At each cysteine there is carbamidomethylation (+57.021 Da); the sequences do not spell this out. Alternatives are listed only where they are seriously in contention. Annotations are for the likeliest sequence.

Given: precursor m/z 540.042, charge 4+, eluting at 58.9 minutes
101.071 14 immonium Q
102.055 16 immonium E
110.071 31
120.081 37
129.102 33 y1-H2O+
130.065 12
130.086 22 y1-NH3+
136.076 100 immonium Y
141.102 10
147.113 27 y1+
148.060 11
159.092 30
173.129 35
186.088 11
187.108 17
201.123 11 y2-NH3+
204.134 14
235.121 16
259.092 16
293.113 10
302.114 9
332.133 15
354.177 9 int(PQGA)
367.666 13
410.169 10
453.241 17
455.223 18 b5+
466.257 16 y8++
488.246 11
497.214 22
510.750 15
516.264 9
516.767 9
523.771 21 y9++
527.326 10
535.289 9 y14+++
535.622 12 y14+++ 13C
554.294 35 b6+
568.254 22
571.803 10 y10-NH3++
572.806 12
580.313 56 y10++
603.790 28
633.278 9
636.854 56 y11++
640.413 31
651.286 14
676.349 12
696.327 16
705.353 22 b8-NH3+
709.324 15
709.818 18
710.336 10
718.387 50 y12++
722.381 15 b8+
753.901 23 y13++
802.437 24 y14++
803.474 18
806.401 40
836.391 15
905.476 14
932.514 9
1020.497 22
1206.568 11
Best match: TPQGAVPAYLLDREGQSRAK
ID confidence: probable
Monoisotopic mass: 2156.1338 Da
Share of listed intensity explained: 46%
Cleavages seen: 9 of 19
From protein: Ribosome biogenesis protein NSA2 homolog (NSA2, O95478)
Organism: Homo sapiens
Measured neutral mass: 2156.139 Da

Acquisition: Taxonomy: Homo sapiens. The sample: method: Q Exactive, LC-MS/MS. Digestion was done with trypsin. MS2 fragmentation method: HCD.